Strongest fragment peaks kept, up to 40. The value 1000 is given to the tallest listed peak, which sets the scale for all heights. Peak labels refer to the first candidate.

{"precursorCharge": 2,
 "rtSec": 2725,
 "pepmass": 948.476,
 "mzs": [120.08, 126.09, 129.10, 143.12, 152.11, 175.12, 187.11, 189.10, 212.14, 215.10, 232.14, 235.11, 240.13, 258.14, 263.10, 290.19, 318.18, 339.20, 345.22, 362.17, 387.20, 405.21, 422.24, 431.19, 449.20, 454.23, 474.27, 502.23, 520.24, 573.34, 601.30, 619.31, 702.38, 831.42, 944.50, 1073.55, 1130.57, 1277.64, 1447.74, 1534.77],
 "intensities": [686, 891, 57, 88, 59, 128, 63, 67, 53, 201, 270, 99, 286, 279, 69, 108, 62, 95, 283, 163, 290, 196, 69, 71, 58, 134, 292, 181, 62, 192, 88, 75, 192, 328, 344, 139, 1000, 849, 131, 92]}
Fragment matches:
120.08 imm F
126.09 imm K(ac)-NH3
143.12 imm K(ac)
175.12 y1
187.11 a2
215.10 b2
232.14 y2
235.11 FS internal
240.13 SK(ac)-H2O internal
258.14 SK(ac) internal
263.10 DF internal
290.19 K(ac)F-CO internal
318.18 K(ac)F internal
345.22 y3
362.17 b3
387.20 FSK(ac)-H2O internal
405.21 FSK(ac) internal
431.19 b4-H2O
449.20 b4
474.27 y4
520.24 DFSK(ac) internal
573.34 y5
601.30 b5-H2O
619.31 b5
702.38 y6
831.42 y7
944.50 y8
1073.55 y9
1130.57 y10
1277.64 y11
1447.74 y12
1534.77 y13
Possible identities:
* VDFSK(ac)FGEIEEVELGR - fairly confident, 90%
Chemical formula: C85H130N20O29
Calculated monoisotopic mass: 1894.9313 Da
Backbone bonds with an ion: 14 of 15
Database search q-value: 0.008
Protein match: Dihydrolipoyllysine-residue acetyltransferase component of pyruvate dehydrogenase complex (aceF, P06959)
Protein positions: 392-407
Species: Escherichia coli
Measured neutral mass: 1894.937 Da

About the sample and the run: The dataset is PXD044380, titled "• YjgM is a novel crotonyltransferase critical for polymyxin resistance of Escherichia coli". The sample originates from Escherichia coli. Recorded for this sample: material: whole-cell protein; genotype: wild type; extract: crotonyl-lysine peptide enrichment. The protein sample was treated with trypsin for digestion. Precursors were fragmented using HCD; instrument: Q Exactive.